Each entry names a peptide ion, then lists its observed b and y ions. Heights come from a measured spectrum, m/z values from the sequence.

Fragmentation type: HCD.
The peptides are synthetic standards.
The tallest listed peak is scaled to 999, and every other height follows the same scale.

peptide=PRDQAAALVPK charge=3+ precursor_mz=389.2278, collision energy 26
147.113 70 y(1)
185.098 40 b(3) 2+
228.663 20 y(4) 2+
244.166 999 y(2)
249.127 150 b(4) 2+
254.161 70 b(2)
264.181 30 y(5) 2+
284.646 220 b(5) 2+
299.700 10 y(6) 2+
320.164 170 b(6) 2+
343.234 220 y(3)
355.683 110 b(7) 2+
369.188 120 b(3)
412.225 40 b(8) 2+
456.318 200 y(4)
497.247 230 b(4)
527.355 430 y(5)
534.812 20 y(10) 2+
568.284 320 b(5)
598.392 210 y(6)
639.321 150 b(6)
669.429 80 y(7)
710.358 150 b(7)
823.442 100 b(8)

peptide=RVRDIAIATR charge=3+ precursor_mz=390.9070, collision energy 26
175.119 200 y(1)
206.643 70 b(3) 2+
230.648 50 y(4) 2+
264.156 999 b(4) 2+
276.167 30 y(2)
320.698 40 b(5) 2+
347.204 280 y(3)
356.217 80 b(6) 2+
412.759 80 b(7) 2+
448.277 200 b(8) 2+
460.288 340 y(4)
498.801 200 b(9) 2+
507.806 260 y(9) 2+
531.325 210 y(5)
644.409 470 y(6)
759.436 40 y(7)

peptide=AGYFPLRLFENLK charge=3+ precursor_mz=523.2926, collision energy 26
129.066 90 b(2)
147.113 20 y(1)
292.129 160 b(3)
374.240 10 y(3)
439.198 20 b(4)
503.282 10 y(4)
516.814 10 y(8) 2+
565.340 999 y(9) 2+
638.874 639 y(10) 2+
720.406 320 y(11) 2+
748.917 430 y(12) 2+

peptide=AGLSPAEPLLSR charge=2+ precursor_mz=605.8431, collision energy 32
129.066 50 b(2)
175.119 30 y(1)
242.150 200 b(3)
262.151 50 y(2)
329.182 180 b(4)
375.235 30 y(3)
441.756 490 y(8) 2+
485.272 130 y(9) 2+
488.319 20 y(4)
585.372 619 y(5)
626.314 10 b(7)
714.414 170 y(6)
785.452 200 y(7)
882.504 999 y(8)

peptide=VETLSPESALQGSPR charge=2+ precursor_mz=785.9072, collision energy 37
175.119 40 y(1)
229.118 380 b(2)
272.172 80 y(2)
330.166 200 b(3)
359.204 30 y(3)
416.225 100 y(4)
521.270 60 y(10) 2+
544.284 100 y(5)
657.368 80 y(6)
728.405 70 y(7)
815.437 230 y(8)
944.480 100 y(9)
1041.532 999 y(10)
1128.564 470 y(11)
1241.648 90 y(12)
1342.696 80 y(13)

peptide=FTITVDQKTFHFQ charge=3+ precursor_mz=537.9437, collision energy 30
147.076 280 y(1)
249.123 490 b(2)
294.145 370 y(2)
404.211 20 y(6) 2+
431.204 200 y(3)
463.255 30 b(4)
468.240 90 y(7) 2+
525.754 250 y(8) 2+
575.288 300 y(9) 2+
578.272 90 y(4)
625.812 979 y(10) 2+
659.843 60 b(11) 2+
679.320 260 y(5)
682.354 999 y(11) 2+
732.878 450 y(12) 2+
733.377 330 b(12) 2+
807.415 180 y(6)
935.473 100 y(7)
1050.500 290 y(8)
1149.569 150 y(9)
1250.616 110 y(10)

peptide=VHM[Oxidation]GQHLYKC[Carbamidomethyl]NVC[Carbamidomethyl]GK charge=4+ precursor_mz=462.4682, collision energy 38
147.113 290 y(1)
204.134 460 y(2)
221.099 180 b(4) 2+
237.135 629 b(2)
353.658 90 b(6) 2+
364.165 999 y(3)
369.157 20 y(6) 2+
384.170 50 b(3)
410.200 140 b(7) 2+
426.874 90 y(10) 3+
433.205 200 y(7) 2+
441.191 30 b(4)
463.233 390 y(4)
488.568 40 y(12) 3+
491.732 30 b(8) 2+
514.736 160 y(8) 2+
555.779 30 b(9) 2+
569.250 80 b(5)
571.278 130 y(9) 2+
577.276 260 y(5)
583.266 80 y(14) 3+
635.795 30 b(10) 2+
639.808 110 y(10) 2+
692.816 30 b(11) 2+
706.309 70 b(6)
732.348 60 y(12) 2+
737.307 400 y(6)
819.393 50 b(7)
865.402 180 y(7)
982.456 20 b(8)
1028.465 120 y(8)
1141.549 30 y(9)

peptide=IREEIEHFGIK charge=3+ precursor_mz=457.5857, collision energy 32
147.113 450 y(1)
260.197 70 y(2)
264.642 50 b(4) 2+
270.192 50 b(2)
301.176 230 y(5) 2+
317.218 210 y(3)
365.698 20 y(6) 2+
399.235 60 b(3)
422.240 20 y(7) 2+
454.235 999 b(7) 2+
464.287 410 y(4)
527.769 220 b(8) 2+
528.278 789 b(4)
556.280 859 b(9) 2+
601.346 200 y(5)
612.822 50 b(10) 2+
629.333 20 y(10) 2+
641.362 250 b(5)
730.388 80 y(6)
770.404 609 b(6)
907.463 120 b(7)
1111.553 20 b(9)

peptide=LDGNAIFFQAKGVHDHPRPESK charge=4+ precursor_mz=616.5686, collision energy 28
147.113 88 y(1)
229.118 323 b(2)
234.145 88 y(2)
286.140 59 b(3)
425.730 206 y(7) 2+
471.220 59 b(5)
529.278 29 y(14) 3+
551.773 59 y(9) 2+
578.301 176 y(15) 3+
584.304 88 b(6)
616.644 852 b(17) 3+
627.324 735 y(16) 3+
629.818 118 y(11) 2+
665.018 529 y(17) 3+
668.678 59 b(18) 3+
688.697 382 y(18) 3+
693.865 88 y(12) 2+
713.394 147 y(6)
726.712 88 y(19) 3+
729.384 176 y(13) 2+
731.372 59 b(7)
745.719 999 y(20) 3+
773.054 59 b(21) 3+
784.061 940 y(21) 3+
793.413 176 y(14) 2+
807.407 59 b(15) 2+
850.453 176 y(7)
866.948 323 y(15) 2+
940.482 793 y(16) 2+
997.024 176 y(17) 2+
1006.499 59 b(9)
1032.542 59 y(18) 2+

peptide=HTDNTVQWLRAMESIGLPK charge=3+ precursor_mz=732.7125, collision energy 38
147.113 230 y(1)
239.114 220 b(2)
244.166 999 y(2)
354.141 30 b(3)
357.250 20 y(3)
414.271 50 y(4)
468.184 20 b(4)
569.231 40 b(5)
626.315 20 b(10) 2+
661.834 30 b(11) 2+
668.300 30 b(6)
791.875 70 b(13) 2+
796.358 40 b(7)
835.391 140 b(14) 2+
920.444 100 b(16) 2+
1030.036 30 y(18) 2+